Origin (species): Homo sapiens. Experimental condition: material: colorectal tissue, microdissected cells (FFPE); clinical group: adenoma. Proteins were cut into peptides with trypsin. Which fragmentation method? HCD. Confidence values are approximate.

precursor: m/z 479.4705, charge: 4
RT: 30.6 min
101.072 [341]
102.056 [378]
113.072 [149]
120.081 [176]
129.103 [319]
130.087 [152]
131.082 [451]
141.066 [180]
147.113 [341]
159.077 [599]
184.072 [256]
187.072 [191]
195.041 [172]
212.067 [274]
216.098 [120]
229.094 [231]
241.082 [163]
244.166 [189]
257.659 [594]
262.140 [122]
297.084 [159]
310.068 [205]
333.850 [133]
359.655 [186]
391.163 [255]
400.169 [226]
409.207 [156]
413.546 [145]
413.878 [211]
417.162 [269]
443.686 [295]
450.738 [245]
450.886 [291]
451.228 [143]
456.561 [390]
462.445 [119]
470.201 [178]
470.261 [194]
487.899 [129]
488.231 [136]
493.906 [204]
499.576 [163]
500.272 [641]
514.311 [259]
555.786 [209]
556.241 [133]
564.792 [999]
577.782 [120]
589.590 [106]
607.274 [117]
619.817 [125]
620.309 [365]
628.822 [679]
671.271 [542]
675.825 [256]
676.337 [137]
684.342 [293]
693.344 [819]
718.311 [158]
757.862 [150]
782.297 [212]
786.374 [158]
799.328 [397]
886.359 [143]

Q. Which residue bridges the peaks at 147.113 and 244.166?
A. They sit 97.053 apart, and that matches proline (P) (residue mass 97.053).

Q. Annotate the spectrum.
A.
mz,ion
147.11,y1 +K
244.17,y2 +P
514.31,y4 +NR
257.66,y4++
450.74,y7++ +RDD
500.27,y8++ +V
333.85,y8+++
564.79,y9++ +E
628.82,y10++ +Q
693.34,y11++ +E
757.86,y12++ +E
786.37,y13++ +G
229.09,b2 +NN
129.10,y1-H2O
130.09,y1-NH3
555.79,y9-H2O++
619.82,y10-H2O++
620.31,y10-NH3++
684.34,y11-H2O++
212.07,b2-NH3
159.08,GE-CO internal
187.07,GE internal
101.07,immonium Q
102.06,immonium E

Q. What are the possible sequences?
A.
  NNDGEEQEVRDDNRPK (confidence 0.99)

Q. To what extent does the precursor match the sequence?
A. Theoretical m/z 479.4689; mass error +3.4 ppm.